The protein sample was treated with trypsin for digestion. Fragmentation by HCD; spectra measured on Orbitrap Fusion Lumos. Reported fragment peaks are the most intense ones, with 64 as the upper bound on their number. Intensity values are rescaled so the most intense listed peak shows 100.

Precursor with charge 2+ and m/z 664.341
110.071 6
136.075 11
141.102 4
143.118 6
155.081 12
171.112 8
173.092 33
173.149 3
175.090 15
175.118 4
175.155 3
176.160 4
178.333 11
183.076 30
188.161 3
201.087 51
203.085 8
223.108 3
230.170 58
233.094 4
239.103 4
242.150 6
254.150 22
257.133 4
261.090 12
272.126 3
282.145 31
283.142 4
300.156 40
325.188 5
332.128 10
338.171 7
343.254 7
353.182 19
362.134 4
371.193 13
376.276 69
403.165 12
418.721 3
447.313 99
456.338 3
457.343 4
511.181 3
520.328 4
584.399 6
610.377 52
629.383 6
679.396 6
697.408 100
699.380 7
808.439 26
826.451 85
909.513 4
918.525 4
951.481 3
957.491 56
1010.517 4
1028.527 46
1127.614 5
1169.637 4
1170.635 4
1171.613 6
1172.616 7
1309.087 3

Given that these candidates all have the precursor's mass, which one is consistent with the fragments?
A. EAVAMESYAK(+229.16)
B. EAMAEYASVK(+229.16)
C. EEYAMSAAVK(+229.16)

Candidate A.

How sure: 99%
Peaks accounted for: y(1) at 376.276; y(2) at 447.313; y(3) at 610.377; y(4) at 697.408; y(5) at 826.451; y(6) at 957.491; y(7) at 1028.527; b(2) at 201.087; b(3) at 300.156; b(4) at 371.193; y(4)-H2O at 679.396; y(5)-H2O at 808.439; y(7)-H2O at 1010.517; b(2)-H2O at 183.076; b(3)-H2O at 282.145; b(4)-H2O at 353.182; a(2) at 173.092; internal AV-CO at 143.118; internal AV at 171.112; internal AM-CO at 175.090; internal AM at 203.085; internal ME-CO at 233.094; internal AVA at 242.150; internal ME at 261.090; internal AME at 332.128; imm Y at 136.075; intact tag at 230.170